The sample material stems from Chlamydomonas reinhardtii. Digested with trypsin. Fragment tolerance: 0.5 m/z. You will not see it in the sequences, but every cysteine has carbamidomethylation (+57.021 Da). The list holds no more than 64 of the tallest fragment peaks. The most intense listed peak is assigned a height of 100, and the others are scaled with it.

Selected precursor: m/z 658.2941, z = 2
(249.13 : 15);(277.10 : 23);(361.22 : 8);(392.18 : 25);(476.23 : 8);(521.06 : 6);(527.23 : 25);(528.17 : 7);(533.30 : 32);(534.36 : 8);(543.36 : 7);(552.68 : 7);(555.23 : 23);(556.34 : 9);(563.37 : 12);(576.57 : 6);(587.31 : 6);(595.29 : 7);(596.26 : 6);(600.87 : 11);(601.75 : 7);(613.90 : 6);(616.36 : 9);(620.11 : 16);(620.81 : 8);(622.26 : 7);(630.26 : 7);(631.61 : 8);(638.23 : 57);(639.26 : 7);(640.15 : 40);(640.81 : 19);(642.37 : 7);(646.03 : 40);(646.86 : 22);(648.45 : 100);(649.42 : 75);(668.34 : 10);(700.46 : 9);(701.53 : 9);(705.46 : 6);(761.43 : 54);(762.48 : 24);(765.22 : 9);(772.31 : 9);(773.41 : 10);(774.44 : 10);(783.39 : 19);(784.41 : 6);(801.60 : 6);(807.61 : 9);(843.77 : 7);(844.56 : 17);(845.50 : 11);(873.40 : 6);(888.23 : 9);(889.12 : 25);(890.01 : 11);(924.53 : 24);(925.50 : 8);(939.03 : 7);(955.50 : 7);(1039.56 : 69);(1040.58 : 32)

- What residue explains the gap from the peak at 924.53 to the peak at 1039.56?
  Peak-to-peak difference 115.03; matches aspartate (D), residue mass 115.03.

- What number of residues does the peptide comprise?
  Residues: 11.

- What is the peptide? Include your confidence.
  FEDYIDGDSVR
Assignment confidence: near certain

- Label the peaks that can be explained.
  y(3) 361.22
y(4) 476.23
y(5) 533.30
y(6) 648.45
y(7) 761.43
y(8) 924.53
y(9) 1039.56
b(2) 277.10
b(3) 392.18
b(4) 555.23
b(5) 668.34
b(6) 783.39
b(8) 955.50
y(6)-H2O 630.26
a(2) 249.13
a(4) 527.23
y(5) M+1 534.36
b(4) M+1 556.34
y(7) M+1 762.48
b(6) M+1 784.41
y(8) M+1 925.50
y(9) M+1 1040.58